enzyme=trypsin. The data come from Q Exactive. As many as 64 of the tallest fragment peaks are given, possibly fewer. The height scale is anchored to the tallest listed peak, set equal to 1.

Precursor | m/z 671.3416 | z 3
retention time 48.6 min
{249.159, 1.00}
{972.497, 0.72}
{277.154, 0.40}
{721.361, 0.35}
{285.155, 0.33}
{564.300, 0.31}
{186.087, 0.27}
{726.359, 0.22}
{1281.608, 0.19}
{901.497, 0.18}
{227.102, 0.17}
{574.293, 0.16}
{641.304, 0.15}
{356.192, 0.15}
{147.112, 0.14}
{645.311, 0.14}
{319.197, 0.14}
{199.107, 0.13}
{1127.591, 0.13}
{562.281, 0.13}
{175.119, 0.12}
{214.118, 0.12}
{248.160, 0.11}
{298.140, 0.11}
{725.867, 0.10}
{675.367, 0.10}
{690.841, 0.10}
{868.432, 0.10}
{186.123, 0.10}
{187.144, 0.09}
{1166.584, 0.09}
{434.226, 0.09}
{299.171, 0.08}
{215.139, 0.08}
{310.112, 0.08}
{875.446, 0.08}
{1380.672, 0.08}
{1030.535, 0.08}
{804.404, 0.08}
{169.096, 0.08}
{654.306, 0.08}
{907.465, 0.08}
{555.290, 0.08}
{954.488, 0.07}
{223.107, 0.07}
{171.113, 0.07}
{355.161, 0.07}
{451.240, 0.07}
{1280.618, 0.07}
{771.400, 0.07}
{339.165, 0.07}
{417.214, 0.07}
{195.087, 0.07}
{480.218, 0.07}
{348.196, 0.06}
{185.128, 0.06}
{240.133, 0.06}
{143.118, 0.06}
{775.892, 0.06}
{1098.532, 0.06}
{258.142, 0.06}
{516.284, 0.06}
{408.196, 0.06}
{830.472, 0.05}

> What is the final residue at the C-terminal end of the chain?
The residue is lysine (K).

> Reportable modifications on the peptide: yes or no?
Yes. To be listed: deamidation on N8.

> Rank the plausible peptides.
YLANVAVN(+0.98)GHPAELGADATK, probability 0.98

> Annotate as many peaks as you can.
143.118 → VA-CO internal
147.112 → y1
169.096 → PA internal
171.113 → VA internal
185.128 → LA internal
186.087 → AN internal
186.123 → NV-CO internal
195.087 → GH internal
214.118 → NV internal
248.160 → y2
249.159 → a2
277.154 → b2
285.155 → ANV internal
298.140 → PAE internal
299.171 → LAN internal
310.112 → N(+0.98)GH internal
319.197 → y3
356.192 → ANVA internal
434.226 → y4
562.281 → y6
641.304 → y13++
675.367 → y7
690.841 → y14++
725.867 → b14++
726.359 → y15++
775.892 → y16++
804.404 → y8
868.432 → y18++
875.446 → y9
954.488 → y10-H2O
972.497 → y10
1166.584 → y12
1281.608 → y13
1380.672 → y14

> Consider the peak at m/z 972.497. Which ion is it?
The peak at m/z 972.497 is the ion y10, which here means the last 10 residues (PAELGADATK), charge 1+.

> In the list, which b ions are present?
b2 and b14.

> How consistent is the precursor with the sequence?
The error is +0.9 ppm relative to the theoretical m/z of 671.3410.

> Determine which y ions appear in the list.
y1, y2, y3, y4, y6, y7, y8, y9, y10, y12, y13, y14, y15, y16 and y18.